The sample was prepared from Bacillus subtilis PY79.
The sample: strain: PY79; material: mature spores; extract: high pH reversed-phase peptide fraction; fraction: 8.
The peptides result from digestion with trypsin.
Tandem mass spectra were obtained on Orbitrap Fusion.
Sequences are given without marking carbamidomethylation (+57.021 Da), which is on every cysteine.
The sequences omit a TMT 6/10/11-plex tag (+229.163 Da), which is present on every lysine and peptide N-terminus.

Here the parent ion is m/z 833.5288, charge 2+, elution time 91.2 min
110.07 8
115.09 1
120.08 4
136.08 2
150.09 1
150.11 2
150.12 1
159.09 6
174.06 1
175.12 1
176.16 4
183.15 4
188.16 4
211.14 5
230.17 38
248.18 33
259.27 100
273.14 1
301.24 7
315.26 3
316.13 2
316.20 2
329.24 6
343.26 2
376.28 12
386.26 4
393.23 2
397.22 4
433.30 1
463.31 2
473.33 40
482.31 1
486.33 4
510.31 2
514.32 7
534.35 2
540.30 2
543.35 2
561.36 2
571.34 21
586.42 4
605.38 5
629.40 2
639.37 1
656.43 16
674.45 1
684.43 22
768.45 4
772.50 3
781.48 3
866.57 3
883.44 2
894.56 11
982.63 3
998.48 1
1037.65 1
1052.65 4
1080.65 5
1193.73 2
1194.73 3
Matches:
1. VGQGLPLWLPK - firm
Mods: only the fixed ones
Cleavages seen: 10 of 10
Order not fixed by the main ion series: none
Ion assignments: 159.09 is imm W, 230.17 is tag ion, 301.24 is a(1), 329.24 is b(1), 376.28 is y(1), 386.26 is b(2), 397.22 is int PLW, 473.33 is y(2), 486.33 is a(3), 510.31 is int LPLW, 514.32 is b(3), 543.35 is a(4), 571.34 is b(4), 586.42 is y(3), 656.43 is a(5), 684.43 is b(5), 772.50 is y(4), 781.48 is b(6), 866.57 is a(7), 894.56 is b(7), 982.63 is y(6), 1052.65 is a(8), 1080.65 is b(8), 1193.73 is b(9), 1194.73 is b(9) isotope